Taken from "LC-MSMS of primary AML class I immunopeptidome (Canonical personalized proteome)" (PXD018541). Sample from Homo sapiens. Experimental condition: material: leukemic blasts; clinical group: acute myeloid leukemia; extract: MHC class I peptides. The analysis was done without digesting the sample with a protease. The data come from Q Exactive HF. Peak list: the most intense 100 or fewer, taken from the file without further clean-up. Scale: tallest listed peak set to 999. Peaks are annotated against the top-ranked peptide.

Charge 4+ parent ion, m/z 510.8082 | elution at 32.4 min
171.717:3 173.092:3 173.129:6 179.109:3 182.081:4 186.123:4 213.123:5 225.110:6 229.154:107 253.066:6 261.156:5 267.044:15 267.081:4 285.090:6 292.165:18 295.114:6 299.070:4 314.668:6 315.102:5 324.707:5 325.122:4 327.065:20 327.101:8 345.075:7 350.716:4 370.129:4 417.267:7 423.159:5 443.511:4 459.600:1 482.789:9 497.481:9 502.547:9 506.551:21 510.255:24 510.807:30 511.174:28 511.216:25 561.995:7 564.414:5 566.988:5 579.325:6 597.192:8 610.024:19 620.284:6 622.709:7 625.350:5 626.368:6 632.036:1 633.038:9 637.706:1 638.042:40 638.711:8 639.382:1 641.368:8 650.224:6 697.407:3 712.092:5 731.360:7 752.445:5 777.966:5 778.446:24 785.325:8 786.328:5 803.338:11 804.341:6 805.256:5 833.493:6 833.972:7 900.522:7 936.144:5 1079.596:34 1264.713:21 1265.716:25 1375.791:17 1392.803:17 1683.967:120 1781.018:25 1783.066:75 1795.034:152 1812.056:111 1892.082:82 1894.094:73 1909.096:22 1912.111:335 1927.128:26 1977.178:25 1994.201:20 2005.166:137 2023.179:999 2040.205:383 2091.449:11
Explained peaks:
229.154 → y2 +PL
324.707 → y5 2+ +KYK
417.267 → y7 2+ +GK
1783.066 → y14
1912.111 → y15 +E
638.042 → y15 3+
641.368 → b5
1079.596 → b8 +KFY
1264.713 → b10 +KG
1392.803 → b11 +K
1683.967 → b13 +KY
561.995 → b13 3+
1812.056 → b14 +K
1909.096 → b15 +P
1894.094 → y15-H2O
752.445 → b6-NH3
1375.791 → b11-NH3
833.972 → b13-NH3 2+
1795.034 → b14-NH3
1892.082 → b15-NH3
506.551 → precursor-NH3 4+
510.807 → precursor 4+
2040.205 → precursor
186.123 → int. KG
292.165 → int. YK
1265.716 → b10 iso1
Candidate: KENLRKFYKGKKYKPL (very high)
Monoisotopic mass: 2039.2044 Da
Error: -0.3 ppm
Bonds covered: 10 of 15
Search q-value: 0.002
Source protein: Large ribosomal subunit protein uL29 (RPL35, P42766)
Position in protein: 66-81
Residues the ladder does not order: N3-R5, K6-Y8, K12-Y13